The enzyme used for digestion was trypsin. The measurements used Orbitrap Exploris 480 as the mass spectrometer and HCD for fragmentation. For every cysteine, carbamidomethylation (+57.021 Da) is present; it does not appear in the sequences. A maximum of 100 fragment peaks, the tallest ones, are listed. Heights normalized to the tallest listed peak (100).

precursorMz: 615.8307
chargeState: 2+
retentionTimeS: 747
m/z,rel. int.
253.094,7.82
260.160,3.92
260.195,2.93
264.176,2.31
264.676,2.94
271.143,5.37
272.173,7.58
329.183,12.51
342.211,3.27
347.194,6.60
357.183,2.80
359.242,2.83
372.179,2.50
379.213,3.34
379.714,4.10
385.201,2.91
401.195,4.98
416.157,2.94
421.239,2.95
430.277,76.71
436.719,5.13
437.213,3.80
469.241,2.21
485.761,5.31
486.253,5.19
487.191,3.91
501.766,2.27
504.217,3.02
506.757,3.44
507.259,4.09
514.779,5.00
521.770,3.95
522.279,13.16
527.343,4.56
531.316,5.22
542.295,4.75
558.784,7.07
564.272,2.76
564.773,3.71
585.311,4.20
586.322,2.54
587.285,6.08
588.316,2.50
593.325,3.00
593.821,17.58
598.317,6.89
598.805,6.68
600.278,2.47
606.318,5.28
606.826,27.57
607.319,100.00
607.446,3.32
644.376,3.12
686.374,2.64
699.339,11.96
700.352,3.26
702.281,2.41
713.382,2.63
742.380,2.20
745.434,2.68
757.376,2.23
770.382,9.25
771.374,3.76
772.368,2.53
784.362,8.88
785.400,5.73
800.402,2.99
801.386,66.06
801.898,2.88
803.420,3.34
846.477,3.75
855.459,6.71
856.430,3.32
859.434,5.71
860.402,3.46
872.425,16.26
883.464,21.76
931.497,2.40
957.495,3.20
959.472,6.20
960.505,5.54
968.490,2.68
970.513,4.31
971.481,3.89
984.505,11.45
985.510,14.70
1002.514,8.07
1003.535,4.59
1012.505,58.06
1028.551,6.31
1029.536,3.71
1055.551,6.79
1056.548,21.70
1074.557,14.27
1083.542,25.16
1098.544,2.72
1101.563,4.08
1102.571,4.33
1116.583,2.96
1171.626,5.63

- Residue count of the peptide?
  It has 11 residues.

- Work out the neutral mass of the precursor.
  The neutral mass is 1229.647 Da, from (m/z − 1.00728) × 2.

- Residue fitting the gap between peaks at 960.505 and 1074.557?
  Taking the difference yields 114.052, in agreement with asparagine (N), residue mass 114.043.

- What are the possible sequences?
  RNNTTVDALAR
P(correct): 99%
Runners-up: none

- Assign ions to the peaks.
  m/z 359.242: y3
m/z 430.277: y4
m/z 644.376: y6
m/z 745.434: y7
m/z 846.477: y8
m/z 960.505: y9
m/z 1074.557: y10
m/z 385.201: b3
m/z 587.285: b5
m/z 801.386: b7
m/z 401.195: b7 2+
m/z 872.425: b8
m/z 436.719: b8 2+
m/z 985.510: b9
m/z 1056.548: b10
m/z 342.211: y3-NH3
m/z 784.362: b7-NH3
m/z 968.490: b9-NH3
m/z 1028.551: a10
m/z 606.826: p-H2O 2+
m/z 607.319: p-NH3 2+

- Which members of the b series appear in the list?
  b3, b5, b7, b8, b9 and b10.